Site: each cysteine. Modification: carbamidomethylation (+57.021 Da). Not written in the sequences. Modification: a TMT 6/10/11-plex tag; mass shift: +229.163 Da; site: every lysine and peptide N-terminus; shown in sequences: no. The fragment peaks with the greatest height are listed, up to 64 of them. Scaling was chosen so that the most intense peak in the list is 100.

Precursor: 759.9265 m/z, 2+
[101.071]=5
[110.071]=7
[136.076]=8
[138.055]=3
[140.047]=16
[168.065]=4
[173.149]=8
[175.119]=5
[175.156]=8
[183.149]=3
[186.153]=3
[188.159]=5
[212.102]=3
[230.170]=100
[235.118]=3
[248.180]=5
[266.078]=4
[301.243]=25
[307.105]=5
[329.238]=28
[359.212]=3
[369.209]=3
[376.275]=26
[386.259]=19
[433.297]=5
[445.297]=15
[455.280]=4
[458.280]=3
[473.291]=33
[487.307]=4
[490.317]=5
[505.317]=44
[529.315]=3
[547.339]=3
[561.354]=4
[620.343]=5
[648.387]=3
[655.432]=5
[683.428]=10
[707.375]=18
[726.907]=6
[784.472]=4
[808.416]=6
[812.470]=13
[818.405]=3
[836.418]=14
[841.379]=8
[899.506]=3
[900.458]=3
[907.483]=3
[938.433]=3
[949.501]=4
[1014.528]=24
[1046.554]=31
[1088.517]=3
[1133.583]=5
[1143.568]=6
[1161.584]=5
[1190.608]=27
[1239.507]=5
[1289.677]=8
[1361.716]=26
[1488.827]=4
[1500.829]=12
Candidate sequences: {"VGSPIESDEK": "almost certain, 99%"}
PTMs: only the fixed ones
Theoretical neutral mass: 1517.8343 Da
Matched intensity: 68%
Backbone bonds with an ion: 9 of 9
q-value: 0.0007
Protein: 26S proteasome non-ATPase regulatory subunit 4 (NEMVEDRAFT_v1g236108, A7SYY2)
Organism: Nematostella vectensis
Cleavage: one end was not made by the enzyme
Explained peaks:
intact tag 230.17
a1 301.24
b1 329.24
y1 376.28
b2 386.26
a3 445.30
b3-18 455.28
b3 473.29
y2-18 487.31
y2 505.32
y3 620.34
a5 655.43
b5 683.43
y4 707.38
a6 784.47
b6 812.47
y5-18 818.41
y5 836.42
b7 899.51
y6 949.50
b8 1014.53
y7 1046.55
y8 1133.58
b9 1143.57
y9 1190.61

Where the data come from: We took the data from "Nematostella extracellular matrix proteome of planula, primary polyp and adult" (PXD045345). Species: Nematostella vectensis. Recorded for this sample: material: decellularized mesoglea (extracellular matrix). Proteins were subjected to digestion with trypsin. MS used: Q Exactive.